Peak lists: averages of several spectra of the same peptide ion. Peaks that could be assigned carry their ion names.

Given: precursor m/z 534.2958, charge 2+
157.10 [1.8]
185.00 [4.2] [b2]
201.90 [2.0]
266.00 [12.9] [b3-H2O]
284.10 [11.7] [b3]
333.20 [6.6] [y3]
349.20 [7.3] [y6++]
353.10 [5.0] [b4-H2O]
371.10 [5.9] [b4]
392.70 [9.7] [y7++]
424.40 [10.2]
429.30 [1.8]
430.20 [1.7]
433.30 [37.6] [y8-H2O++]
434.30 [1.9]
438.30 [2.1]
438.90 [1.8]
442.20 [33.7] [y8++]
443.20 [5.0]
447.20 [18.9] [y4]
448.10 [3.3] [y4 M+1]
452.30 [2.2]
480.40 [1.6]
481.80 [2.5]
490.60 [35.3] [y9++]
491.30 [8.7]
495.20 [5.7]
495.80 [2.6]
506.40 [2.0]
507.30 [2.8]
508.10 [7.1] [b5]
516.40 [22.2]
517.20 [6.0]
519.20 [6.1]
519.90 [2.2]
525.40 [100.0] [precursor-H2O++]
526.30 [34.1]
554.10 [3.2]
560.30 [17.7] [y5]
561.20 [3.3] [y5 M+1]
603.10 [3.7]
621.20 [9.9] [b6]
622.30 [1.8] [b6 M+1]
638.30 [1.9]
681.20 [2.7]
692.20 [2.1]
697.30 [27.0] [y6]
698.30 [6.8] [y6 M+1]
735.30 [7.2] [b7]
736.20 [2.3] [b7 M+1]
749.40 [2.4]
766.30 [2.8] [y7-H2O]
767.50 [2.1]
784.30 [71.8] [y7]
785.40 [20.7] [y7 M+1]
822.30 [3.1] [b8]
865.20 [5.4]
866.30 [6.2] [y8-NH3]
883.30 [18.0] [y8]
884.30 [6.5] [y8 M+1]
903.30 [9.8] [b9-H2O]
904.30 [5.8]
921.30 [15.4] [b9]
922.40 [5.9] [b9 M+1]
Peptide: SPVSHLNSVK, probability 99%
Molecular formula: C46H78N14O15
Monoisotopic mass: 1066.5771 Da
Explained intensity: 77%
Bonds covered: 9 of 9
From protein: Oligopeptidase A (prlC, P27298)
Location: 68-77
Taxon: Escherichia coli

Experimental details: The sample under study is from Escherichia coli. Fragmentation was carried out by CID. Fragment tolerance: 0.5 m/z.